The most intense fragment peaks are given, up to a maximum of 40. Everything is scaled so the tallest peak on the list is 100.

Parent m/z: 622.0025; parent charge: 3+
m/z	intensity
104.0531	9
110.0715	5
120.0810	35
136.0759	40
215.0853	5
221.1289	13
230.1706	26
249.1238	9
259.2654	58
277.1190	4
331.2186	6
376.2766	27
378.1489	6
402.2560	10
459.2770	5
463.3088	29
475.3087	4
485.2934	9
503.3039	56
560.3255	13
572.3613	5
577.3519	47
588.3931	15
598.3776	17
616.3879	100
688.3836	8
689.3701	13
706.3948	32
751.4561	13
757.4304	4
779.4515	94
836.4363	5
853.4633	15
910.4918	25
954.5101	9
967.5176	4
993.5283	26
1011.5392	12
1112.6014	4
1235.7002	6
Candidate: [TMT6plex]-TATIYMTFENSK[TMT6plex] (0.99)
Theoretical neutral mass: 1862.9854 Da
Precursor error: +0.2 ppm
Cleavages seen: 11 of 11
Source protein: Spore coat protein GerQ (gerQ, P39620)
Protein positions: 110-121
Observed mass: 1862.986 Da
Peak assignments:
104.0531	9	immonium M
110.0715	5	unassigned
120.0810	35	immonium F
136.0759	40	immonium Y
215.0853	5	unassigned
221.1289	13	internal-TF-CO
230.1706	26	tag ion
249.1238	9	internal-TF
259.2654	58	unassigned
277.1190	4	internal-FE
331.2186	6	b1
376.2766	27	y1
378.1489	6	unassigned
402.2560	10	b2
459.2770	5	unassigned
463.3088	29	y2
475.3087	4	a3
485.2934	9	b3-H2O
503.3039	56	b3
560.3255	13	y3-NH3
572.3613	5	unassigned
577.3519	47	y3
588.3931	15	a4
598.3776	17	b4-H2O
616.3879	100	b4
688.3836	8	y4-H2O
689.3701	13	y4-NH3
706.3948	32	y4
751.4561	13	a5
757.4304	4	unassigned
779.4515	94	b5
836.4363	5	y5-NH3
853.4633	15	y5
910.4918	25	b6
954.5101	9	y6
967.5176	4	unassigned
993.5283	26	b7-H2O
1011.5392	12	b7
1112.6014	4	unassigned
1235.7002	6	unassigned

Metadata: organism=Bacillus subtilis PY79. The sample: strain: PY79; material: mature spores; extract: high pH reversed-phase peptide fraction; fraction: 5. Proteolysis was carried out with trypsin. Instrument: Orbitrap Fusion.